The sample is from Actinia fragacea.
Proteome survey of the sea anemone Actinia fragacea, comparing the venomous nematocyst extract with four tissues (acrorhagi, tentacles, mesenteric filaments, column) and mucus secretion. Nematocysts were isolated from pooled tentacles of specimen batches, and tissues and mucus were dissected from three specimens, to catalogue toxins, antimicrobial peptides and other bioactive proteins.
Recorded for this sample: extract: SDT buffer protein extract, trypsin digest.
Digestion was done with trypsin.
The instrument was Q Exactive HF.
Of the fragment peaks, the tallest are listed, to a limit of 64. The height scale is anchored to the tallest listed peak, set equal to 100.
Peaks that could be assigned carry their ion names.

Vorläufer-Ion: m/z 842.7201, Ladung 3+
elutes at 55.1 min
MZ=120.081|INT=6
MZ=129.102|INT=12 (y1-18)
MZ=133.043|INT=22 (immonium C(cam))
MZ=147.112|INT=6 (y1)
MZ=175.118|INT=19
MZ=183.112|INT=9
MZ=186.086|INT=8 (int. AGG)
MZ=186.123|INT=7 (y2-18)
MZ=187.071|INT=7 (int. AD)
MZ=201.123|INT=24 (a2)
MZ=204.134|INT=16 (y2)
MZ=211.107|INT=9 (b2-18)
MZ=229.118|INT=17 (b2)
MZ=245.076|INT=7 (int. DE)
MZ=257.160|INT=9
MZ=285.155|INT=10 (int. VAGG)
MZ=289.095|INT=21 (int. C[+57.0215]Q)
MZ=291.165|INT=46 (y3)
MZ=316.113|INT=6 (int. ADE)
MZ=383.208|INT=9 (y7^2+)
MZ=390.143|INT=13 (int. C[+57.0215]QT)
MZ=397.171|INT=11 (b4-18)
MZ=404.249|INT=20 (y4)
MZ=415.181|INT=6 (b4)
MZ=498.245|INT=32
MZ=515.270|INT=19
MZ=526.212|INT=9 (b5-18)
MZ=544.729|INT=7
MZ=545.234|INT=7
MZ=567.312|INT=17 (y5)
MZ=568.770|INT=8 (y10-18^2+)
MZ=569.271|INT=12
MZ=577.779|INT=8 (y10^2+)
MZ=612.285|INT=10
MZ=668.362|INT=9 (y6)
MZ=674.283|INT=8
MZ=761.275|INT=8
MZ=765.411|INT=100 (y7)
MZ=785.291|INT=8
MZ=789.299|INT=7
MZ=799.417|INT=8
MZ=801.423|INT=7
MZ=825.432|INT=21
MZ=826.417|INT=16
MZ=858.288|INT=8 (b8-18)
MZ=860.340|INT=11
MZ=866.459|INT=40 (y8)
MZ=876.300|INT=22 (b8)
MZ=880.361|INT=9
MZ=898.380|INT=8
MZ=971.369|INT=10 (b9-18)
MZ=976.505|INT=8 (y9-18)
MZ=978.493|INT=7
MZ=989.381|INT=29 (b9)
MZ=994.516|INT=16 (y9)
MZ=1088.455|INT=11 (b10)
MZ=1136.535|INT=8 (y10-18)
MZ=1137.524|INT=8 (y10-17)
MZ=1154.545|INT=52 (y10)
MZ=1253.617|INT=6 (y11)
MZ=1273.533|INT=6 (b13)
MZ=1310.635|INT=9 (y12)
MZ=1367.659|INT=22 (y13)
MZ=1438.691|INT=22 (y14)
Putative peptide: EVADEGDC[+57.0215]LVAGGVC[+57.0215]QTPTYLSGK
Assignment confidence: very strong, 99%
PTMs: carbamidomethylation on C8 and carbamidomethylation on C15; Molecular formula: C105H168N28O40S2; Theoretical neutral mass: 2525.1414 Da; Precursor error: -1.2 ppm; Explained intensity: 74%; Cleavages seen: 18 of 23; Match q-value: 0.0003; Source protein: Betaine--homocysteine S-methyltransferase 1-like (LOC116294619, A0A6P8HSE7); Protein positions: 103-126; Stretches of unproven order: E1-V2, A3-D4, E5-C8